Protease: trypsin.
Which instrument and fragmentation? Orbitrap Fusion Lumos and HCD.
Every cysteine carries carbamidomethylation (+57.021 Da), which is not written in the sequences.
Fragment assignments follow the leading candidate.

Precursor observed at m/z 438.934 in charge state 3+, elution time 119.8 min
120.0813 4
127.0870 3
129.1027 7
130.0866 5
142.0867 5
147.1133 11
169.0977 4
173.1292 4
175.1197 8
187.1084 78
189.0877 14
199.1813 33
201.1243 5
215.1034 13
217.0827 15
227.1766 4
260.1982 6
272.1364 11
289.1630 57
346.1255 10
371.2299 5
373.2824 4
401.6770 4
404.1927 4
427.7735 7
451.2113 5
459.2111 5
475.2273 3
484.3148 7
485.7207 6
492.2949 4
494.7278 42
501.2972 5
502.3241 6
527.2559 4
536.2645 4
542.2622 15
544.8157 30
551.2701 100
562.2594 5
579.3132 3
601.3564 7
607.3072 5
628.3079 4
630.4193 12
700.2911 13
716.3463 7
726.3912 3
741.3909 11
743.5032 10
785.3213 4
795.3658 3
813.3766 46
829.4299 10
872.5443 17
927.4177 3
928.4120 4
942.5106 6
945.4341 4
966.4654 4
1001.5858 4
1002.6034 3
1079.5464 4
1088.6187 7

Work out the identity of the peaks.
y1 at 147.1133; y2 at 260.1982; y3 at 373.2824; y4 at 502.3241; y5 at 630.4193; y6 at 743.5032; y7 at 872.5443; y8 at 1001.5858; y8^2+ at 501.2972; y9 at 1088.6187; y9^2+ at 544.8157; y10^2+ at 601.3564; b2 at 227.1766; b8 at 942.5106; y1-H2O at 129.1027; y1-NH3 at 130.0866; y4-H2O at 484.3148; y7-H2O^2+ at 427.7735; y8-H2O^2+ at 492.2949; a2 at 199.1813; int SEE at 346.1255; int EIK at 371.2299; int ISEE at 459.2111

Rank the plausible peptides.
LISEEIKEILK, probability 99%

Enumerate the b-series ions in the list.
b2 and b8.

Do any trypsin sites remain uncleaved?
Total missed: 1 (after K7).